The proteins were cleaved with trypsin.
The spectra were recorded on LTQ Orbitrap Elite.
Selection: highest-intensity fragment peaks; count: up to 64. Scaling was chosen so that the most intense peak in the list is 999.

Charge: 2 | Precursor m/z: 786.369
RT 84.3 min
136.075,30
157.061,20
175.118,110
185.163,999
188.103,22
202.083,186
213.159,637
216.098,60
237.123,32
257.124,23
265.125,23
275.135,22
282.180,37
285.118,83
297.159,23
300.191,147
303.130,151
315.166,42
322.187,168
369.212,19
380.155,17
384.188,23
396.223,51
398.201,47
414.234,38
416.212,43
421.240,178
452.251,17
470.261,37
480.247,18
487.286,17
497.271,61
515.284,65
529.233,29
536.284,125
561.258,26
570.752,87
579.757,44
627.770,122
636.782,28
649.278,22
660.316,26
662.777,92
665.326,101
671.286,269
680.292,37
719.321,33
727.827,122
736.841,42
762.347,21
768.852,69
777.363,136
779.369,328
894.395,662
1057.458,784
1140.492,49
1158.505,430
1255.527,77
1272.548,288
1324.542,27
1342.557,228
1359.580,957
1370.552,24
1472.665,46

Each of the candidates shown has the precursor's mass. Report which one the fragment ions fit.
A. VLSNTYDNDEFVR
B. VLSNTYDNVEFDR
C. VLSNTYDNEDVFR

Choice C (VLSNTYDNEDVFR).

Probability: 0.99
Fragment annotation: {"136.075": "imm Y", "175.118": "y1", "185.163": "a2", "188.103": "internal NT-28", "202.083": "internal SN", "213.159": "b2", "216.098": "internal NT", "282.180": "b3-18", "285.118": "internal SNT-18", "300.191": "b3", "303.130": "internal SNT", "315.166": "internal LSN", "322.187": "y2", "396.223": "b4-18", "414.234": "b4", "416.212": "internal LSNT", "487.286": "a5", "497.271": "b5-18", "515.284": "b5", "529.233": "y8^2", "536.284": "y4", "570.752": "y9-18^2", "579.757": "y9^2", "627.770": "y10-18^2", "636.782": "y10^2", "665.326": "y5", "671.286": "y11-18^2", "680.292": "y11^2", "727.827": "y12-18^2", "736.841": "y12^2", "762.347": "y6-17", "777.363": "parent-18^2", "779.369": "y6", "894.395": "y7", "1057.458": "y8", "1140.492": "y9-18", "1158.505": "y9", "1255.527": "y10-17", "1272.548": "y10", "1342.557": "y11-17", "1359.580": "y11", "1472.665": "y12"}